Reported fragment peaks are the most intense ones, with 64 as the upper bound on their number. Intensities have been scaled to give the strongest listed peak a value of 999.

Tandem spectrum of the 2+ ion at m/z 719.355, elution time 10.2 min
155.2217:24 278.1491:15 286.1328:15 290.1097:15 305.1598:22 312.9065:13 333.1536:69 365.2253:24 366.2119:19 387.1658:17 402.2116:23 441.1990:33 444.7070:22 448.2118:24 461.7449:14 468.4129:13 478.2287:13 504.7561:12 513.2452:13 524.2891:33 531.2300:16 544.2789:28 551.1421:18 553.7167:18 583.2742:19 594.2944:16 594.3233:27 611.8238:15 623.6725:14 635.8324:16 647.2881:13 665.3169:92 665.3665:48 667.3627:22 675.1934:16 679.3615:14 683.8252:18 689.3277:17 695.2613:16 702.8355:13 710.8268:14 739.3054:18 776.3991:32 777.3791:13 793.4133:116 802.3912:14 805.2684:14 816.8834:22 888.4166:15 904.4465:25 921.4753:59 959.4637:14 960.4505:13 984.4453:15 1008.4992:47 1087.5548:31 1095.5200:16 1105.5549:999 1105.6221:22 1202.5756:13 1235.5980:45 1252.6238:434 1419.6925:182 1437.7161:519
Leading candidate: ANFPSQQAASAFAK
Estimated confidence: 0.99
Next best: none
Modified residues: none | Formula: C64H96N18O20 | Intensity explained: 57% | Backbone bonds with an ion: 8 of 13 | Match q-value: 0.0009 | Precursor neutral mass: 1436.695 Da
Assigned peaks:
155.2217 24 ?
278.1491 15 ?
286.1328 15 ?
290.1097 15 ?
305.1598 22 a_3
312.9065 13 ?
333.1536 69 b_3
365.2253 24 ?
366.2119 19 ?
387.1658 17 ?
402.2116 23 ?
441.1990 33 ?
444.7070 22 ?
448.2118 24 ?
461.7449 14 ?
468.4129 13 ?
478.2287 13 ?
504.7561 12 y_10^2
513.2452 13 ?
524.2891 33 ?
531.2300 16 ?
544.2789 28 y_11-H2O^2
551.1421 18 ?
553.7167 18 ?
583.2742 19 ?
594.2944 16 ?
594.3233 27 y_6
611.8238 15 ?
623.6725 14 ?
635.8324 16 ?
647.2881 13 ?
665.3169 92 ?
665.3665 48 y_7
667.3627 22 ?
675.1934 16 ?
679.3615 14 ?
683.8252 18 y_13^2
689.3277 17 ?
695.2613 16 ?
702.8355 13 ?
710.8268 14 ?
739.3054 18 ?
776.3991 32 y_8-NH3
777.3791 13 ?
793.4133 116 y_8
802.3912 14 ?
805.2684 14 ?
816.8834 22 ?
888.4166 15 ?
904.4465 25 y_9-NH3
921.4753 59 y_9
959.4637 14 ?
960.4505 13 ?
984.4453 15 b_10-H2O
1008.4992 47 y_10
1087.5548 31 y_11-H2O
1095.5200 16 ?
1105.5549 999 y_11
1105.6221 22 ?
1202.5756 13 ?
1235.5980 45 y_12-NH3
1252.6238 434 y_12
1419.6925 182 ?
1437.7161 519 ?

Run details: The proteins were cleaved with trypsin. Note that the data were acquired on timsTOF Pro with CID fragmentation.